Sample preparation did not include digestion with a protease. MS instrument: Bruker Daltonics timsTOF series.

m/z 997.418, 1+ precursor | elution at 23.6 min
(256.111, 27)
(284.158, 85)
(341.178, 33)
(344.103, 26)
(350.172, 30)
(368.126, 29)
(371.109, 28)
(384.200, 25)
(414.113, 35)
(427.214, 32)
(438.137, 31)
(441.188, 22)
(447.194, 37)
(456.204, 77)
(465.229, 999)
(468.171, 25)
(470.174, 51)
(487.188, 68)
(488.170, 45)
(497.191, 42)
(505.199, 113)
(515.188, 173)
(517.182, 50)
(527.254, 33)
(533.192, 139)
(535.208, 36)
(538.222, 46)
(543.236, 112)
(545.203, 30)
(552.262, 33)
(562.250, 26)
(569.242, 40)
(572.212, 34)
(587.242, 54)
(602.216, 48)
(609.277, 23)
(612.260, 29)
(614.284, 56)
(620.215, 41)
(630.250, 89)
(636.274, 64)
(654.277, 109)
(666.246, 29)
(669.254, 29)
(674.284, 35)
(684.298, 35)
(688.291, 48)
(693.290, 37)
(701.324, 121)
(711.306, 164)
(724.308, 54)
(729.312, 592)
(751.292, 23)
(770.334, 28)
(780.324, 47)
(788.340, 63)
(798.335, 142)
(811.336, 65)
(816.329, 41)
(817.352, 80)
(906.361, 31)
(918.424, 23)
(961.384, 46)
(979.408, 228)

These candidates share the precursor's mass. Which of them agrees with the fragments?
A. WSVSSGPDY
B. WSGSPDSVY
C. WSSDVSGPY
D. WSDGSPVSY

Pick D, WSDGSPVSY. The b and y ions that match come to 5 for A, 4 for B, 3 for C and 8 for D.

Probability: 99%
Peak labels: y4 (465.229), y5 (552.262), y6 (609.277), y7 (724.308), y8 (811.336), b5 (533.192), b6 (630.250), b7 (729.312), y3-H2O (350.172), b5-H2O (515.188), b7-H2O (711.306), b8-H2O (798.335), a5 (505.199), a7 (701.324), precursor-H2O (979.408), internal SPV (284.158), internal GSPV (341.178)